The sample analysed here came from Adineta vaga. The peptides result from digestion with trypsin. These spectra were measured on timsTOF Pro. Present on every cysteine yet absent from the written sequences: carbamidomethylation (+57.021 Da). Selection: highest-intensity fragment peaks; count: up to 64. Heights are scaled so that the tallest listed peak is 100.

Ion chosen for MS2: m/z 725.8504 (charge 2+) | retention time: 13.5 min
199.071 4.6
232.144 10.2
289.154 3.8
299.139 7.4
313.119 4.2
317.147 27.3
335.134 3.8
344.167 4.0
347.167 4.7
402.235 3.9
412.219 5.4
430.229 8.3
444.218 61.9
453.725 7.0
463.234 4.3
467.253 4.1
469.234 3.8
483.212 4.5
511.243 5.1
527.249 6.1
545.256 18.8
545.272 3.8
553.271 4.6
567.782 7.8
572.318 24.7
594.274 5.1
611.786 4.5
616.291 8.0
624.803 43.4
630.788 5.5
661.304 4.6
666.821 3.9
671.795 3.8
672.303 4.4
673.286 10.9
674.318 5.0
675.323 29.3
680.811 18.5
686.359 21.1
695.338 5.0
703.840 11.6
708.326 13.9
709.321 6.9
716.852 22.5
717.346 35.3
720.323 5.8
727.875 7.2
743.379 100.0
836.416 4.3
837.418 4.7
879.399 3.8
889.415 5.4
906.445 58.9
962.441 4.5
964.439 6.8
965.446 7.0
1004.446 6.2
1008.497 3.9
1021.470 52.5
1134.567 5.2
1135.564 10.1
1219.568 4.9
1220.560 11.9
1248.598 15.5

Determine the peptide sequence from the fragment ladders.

The uncharged mass of the precursor at m/z 725.8504 (2+) is 1449.686 Da.

The y-ion series, read from the C-terminus, with a start of 19.018 (water plus a proton):
y2 232.144: +213.126 = a mass that would fit G + R, or N + V
y3 347.167: +115.023 = D
y4 444.218: +97.051 = P
y5 572.318: +128.100 = K
y6 686.359: +114.041 = N
y7 743.379: +57.020 = G
y8 906.445: +163.066 = Y
y9 1021.470: +115.025 = D
y10 1134.567: +113.097 = L/I
y11 1248.598: +114.031 = N
Subtract the last y ion from the whole peptide (MH+): 202.10 = a mass that would fit A + M, or T + T

The b-ion series, read from the N-terminus, with a start of 1.007 (one proton):
b(n) 317.147: +316.140 = a mass that would fit C(+57.02) + R
b(n) 430.229: +113.082 = L/I
b(n) 545.256: +115.027 = D
b(n) 708.326: +163.070 = Y
b(n) 879.399: +171.073 = a mass that would fit G + N
b(n) 1219.568: +340.169 = residues not identified by this step
Gap between the last b ion and the whole peptide (MH+, less water): 213.11 = a mass that would fit G + R, or N + V

So far the sequence reads [202.10]NLDYGNKPD[213.126], with masses in place of the unread parts. Read L as L or I.

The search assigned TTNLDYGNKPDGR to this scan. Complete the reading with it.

TT accounts for the 202.10 gap (calc. 202.095).
GR accounts for the 213.126 gap (calc. 213.123).
Whole peptide: calculated 1449.685 Da, measured 1449.686.

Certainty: 99%
What each peak is:
* 232.144 = y2
* 289.154 = a3
* 299.139 = b3-18
* 317.147 = b3
* 335.134 = internal YGN
* 347.167 = y3
* 402.235 = a4
* 412.219 = b4-18
* 430.229 = b4
* 444.218 = y4
* 453.725 = y8(2+)
* 463.234 = internal YGNK
* 511.243 = y9(2+)
* 527.249 = b5-18
* 545.256 = b5
* 567.782 = y10(2+)
* 572.318 = y5
* 616.291 = y11-17(2+)
* 624.803 = y11(2+)
* 666.821 = y12-17(2+)
* 675.323 = y12(2+)
* 686.359 = y6
* 708.326 = b6
* 716.852 = p-18(2+)
* 717.346 = p-17(2+)
* 743.379 = y7
* 879.399 = b8
* 889.415 = y8-17
* 906.445 = y8
* 1004.446 = y9-17
* 1021.470 = y9
* 1134.567 = y10
* 1219.568 = b11
* 1248.598 = y11